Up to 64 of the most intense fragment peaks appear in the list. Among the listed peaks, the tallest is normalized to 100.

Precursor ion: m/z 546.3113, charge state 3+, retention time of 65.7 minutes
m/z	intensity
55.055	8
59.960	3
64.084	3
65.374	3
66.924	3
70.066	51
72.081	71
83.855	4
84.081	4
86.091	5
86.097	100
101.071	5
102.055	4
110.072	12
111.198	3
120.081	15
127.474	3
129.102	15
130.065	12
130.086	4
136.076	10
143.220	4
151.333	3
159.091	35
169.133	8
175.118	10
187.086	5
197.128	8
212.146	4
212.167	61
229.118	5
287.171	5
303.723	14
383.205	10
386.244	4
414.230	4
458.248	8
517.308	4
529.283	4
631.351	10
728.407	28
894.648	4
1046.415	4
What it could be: {"VGSGLPVWLPNGATIR": 0.90}
Mods: none; Elemental formula: C75H121N21O20; Explained intensity: 61%; Bonds covered: 5 of 15; Protein: Threonine--tRNA ligase (thrS, A0A3F3GWV5); Location: 263-278; Order taken from the database: V1-L5, P6-L9, G12-I15
Identified fragments: 175.118 (y1), 517.308 (y5), 631.351 (y6), 728.407 (y7), 414.230 (b5), 129.102 (a2), 169.133 (int PV-CO), 197.128 (int PV), 383.205 (int PVW), 70.066 (immonium P), 72.081 (immonium V), 86.097 (immonium L/I), 159.091 (immonium W)

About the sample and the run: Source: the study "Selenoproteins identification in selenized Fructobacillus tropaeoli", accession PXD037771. The sample material stems from Fructobacillus tropaeoli. Sample details: strain: CRL 2034; material: cell-free extract; medium: MRSf; time: 24 h growth; extract: size-exclusion chromatography selenium peak fraction, trypsin digest. Protein digestion was performed with trypsin. Precursors were fragmented using HCD; instrument: Q Exactive HF.